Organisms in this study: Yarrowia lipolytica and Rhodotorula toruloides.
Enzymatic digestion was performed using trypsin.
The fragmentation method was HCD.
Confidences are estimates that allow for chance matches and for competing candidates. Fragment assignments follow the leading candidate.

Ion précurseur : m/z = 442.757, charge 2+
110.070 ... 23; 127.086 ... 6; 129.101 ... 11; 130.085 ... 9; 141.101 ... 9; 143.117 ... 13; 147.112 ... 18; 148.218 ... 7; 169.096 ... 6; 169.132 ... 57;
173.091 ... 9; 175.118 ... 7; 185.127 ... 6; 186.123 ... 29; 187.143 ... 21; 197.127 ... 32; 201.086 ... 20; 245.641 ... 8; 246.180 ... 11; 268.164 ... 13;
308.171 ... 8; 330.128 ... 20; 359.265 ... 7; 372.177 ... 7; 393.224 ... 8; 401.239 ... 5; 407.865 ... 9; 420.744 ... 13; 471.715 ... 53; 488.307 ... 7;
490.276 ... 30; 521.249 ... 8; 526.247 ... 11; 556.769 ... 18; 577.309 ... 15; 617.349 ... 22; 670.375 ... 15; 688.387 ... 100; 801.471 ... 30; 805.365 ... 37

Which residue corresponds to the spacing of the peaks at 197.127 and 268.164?
Peak-to-peak difference 71.037; matches alanine (A), residue mass 71.037.

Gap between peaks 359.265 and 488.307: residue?
Spacing 129.042 -> glutamate (E), residue mass 129.043.

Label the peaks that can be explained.
129.101 y1-H2O, 130.085 y1-NH3, 147.112 y1, 169.132 a2, 173.091 internal AE-CO, 185.127 internal IA, 197.127 b2, 201.086 internal AE, 246.180 y2, 268.164 b3, 330.128 internal AEE, 359.265 y3, 372.177 internal EEL, 401.239 y7++, 488.307 y4, 526.247 b5, 617.349 y5, 670.375 y6-H2O, 688.387 y6, 801.471 y7

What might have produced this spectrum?
T(-18.01)IAEELVK
Probability: 0.90

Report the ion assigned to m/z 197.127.
m/z 197.127 is due to b2, that is, the first 2 residues (TI), charge 1+.